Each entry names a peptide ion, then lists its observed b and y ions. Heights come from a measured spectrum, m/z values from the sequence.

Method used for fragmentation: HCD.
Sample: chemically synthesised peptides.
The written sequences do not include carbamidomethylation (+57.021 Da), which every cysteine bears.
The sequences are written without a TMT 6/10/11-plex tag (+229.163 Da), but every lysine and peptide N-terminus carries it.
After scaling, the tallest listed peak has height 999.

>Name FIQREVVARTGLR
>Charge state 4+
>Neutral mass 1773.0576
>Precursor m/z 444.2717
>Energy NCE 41
m/e, int, annotation
175.12, 799, y(1)
288.20, 80, y(2)
337.21, 110, y(6)²⁺
345.22, 450, y(3)
377.24, 999, b(1)
386.74, 330, y(7)²⁺
387.74, 250, b(4)²⁺
428.92, 30, y(11)³⁺
436.28, 430, y(8)²⁺
443.60, 100, b(9)³⁺
446.27, 569, y(4)
452.27, 500, b(5)²⁺
466.62, 110, y(12)³⁺
477.29, 30, b(10)³⁺
490.32, 569, b(2)
496.29, 140, b(11)³⁺
500.80, 410, y(9)²⁺
501.80, 519, b(6)²⁺
533.99, 90, b(12)³⁺
551.33, 270, b(7)²⁺
586.85, 190, b(8)²⁺
618.38, 140, b(3)
642.88, 50, y(11)²⁺
673.41, 30, y(6)
715.43, 40, b(10)²⁺
743.94, 20, b(11)²⁺
//

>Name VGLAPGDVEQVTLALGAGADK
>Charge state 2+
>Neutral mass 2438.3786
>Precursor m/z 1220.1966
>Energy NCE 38
m/e, int, annotation
329.24, 280, b(1)
376.28, 899, y(1)
386.26, 460, b(2)
491.30, 160, y(2)
499.34, 929, b(3)
562.34, 100, y(3)
570.38, 999, b(4)
619.36, 270, y(4)
667.43, 20, b(5)
690.40, 150, y(5)
724.46, 20, b(6)
747.42, 450, y(6)
839.48, 400, b(7)
860.50, 260, y(7)
931.54, 270, y(8)
938.55, 90, b(8)
1044.63, 100, y(9)
1067.59, 120, b(9)
1145.67, 190, y(10)
1195.65, 110, b(10)
1244.74, 50, y(11)
1294.72, 50, b(11)
1372.80, 20, y(12)
1395.77, 30, b(12)
1501.84, 20, y(13)
1508.85, 30, b(13)
1579.89, 30, b(14)
1600.91, 20, y(14)
1692.97, 10, b(15)
1870.01, 30, y(17)
//

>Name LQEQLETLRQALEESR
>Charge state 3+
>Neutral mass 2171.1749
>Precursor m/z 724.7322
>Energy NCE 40
m/e, int, annotation
175.12, 390, y(1)
262.15, 999, y(2)
343.25, 280, b(1)
391.19, 230, y(3)
471.31, 300, b(2)
494.76, 20, y(8)²⁺
520.24, 110, y(4)
551.30, 40, y(9)²⁺
600.36, 330, b(3)
601.83, 180, y(10)²⁺
633.32, 140, y(5)
666.35, 30, y(11)²⁺
670.89, 120, b(9)²⁺
704.36, 220, y(6)
722.89, 30, y(12)²⁺
728.41, 539, b(4)
734.92, 80, b(10)²⁺
770.44, 150, b(11)²⁺
786.92, 120, y(13)²⁺
826.98, 130, b(12)²⁺
832.42, 250, y(7)
841.50, 220, b(5)
851.44, 70, y(14)²⁺
891.50, 240, b(13)²⁺
915.47, 140, y(15)²⁺
956.02, 160, b(14)²⁺
970.54, 240, b(6)
988.52, 20, y(8)
999.54, 150, b(15)²⁺
1071.59, 110, b(7)
1184.67, 40, b(8)
//